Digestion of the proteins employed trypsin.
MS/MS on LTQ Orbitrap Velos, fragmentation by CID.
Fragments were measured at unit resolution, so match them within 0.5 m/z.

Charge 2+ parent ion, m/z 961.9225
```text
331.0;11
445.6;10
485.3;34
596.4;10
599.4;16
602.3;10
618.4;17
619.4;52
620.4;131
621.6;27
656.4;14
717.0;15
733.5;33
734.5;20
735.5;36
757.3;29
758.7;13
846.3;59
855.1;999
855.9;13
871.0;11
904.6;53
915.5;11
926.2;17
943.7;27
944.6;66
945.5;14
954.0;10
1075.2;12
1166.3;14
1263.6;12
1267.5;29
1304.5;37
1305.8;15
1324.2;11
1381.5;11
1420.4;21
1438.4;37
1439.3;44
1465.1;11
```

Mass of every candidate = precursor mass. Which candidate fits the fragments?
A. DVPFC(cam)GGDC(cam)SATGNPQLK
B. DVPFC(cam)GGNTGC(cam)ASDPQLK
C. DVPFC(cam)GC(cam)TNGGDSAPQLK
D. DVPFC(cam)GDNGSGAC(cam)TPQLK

It's A: DVPFC(cam)GGDC(cam)SATGNPQLK.

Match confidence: 0.99
Fragment matches:
- 485.3: y4
- 599.4: y5
- 619.4: b5
- 656.4: y6
- 757.3: y7
- 855.1: y16++
- 904.6: y17++
- 1267.5: b12
- 1304.5: y13
- 1420.4: b14-H2O
- 1438.4: b14